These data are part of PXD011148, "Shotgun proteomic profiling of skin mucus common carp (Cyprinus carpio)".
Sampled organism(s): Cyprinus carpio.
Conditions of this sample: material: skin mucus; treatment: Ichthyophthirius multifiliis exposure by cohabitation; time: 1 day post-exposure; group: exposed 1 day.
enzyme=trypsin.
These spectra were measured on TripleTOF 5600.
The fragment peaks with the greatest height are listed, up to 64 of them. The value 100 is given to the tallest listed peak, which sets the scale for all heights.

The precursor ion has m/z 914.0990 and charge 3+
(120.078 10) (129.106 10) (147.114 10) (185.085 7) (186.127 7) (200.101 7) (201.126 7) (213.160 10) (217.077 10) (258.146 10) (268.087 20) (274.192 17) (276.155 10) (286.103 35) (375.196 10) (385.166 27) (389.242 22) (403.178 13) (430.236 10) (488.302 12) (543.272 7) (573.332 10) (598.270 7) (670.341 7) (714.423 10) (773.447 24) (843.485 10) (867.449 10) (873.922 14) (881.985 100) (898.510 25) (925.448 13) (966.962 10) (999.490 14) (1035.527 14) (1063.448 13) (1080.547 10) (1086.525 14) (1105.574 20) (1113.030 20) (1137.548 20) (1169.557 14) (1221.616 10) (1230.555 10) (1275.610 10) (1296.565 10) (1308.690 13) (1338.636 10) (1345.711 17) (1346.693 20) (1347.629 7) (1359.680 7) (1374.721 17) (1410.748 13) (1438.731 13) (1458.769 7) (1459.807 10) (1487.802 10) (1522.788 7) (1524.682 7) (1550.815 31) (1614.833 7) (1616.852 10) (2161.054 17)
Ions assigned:
- y2 +VR, 274.192
- y5 +VAE, 573.332
- y7 +SI, 773.447
- y9 +M(ox)D, 1035.527
- y16^2, 925.448
- y19^2 +VEM(ox), 1113.030
- y20^2 +I, 1169.557
- b4, 403.178
- y12-H2O, 1359.680
- b3-H2O, 286.103
- b4-H2O, 385.166
Peptide: DTSVIVEM(ox)DNSRNLDM(ox)DSIVAEVR
Certainty: highly likely, 90%
Molecular formula: C110H186N32O45S2
Mass error: +2.2 ppm
Matched intensity: 21%
Bond coverage: 7 of 23
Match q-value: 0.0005
Order not fixed by the main ion series: D1-V4, V6-M8, D9-D15, M16-D17, S18-I19, V20-E22, V23-R24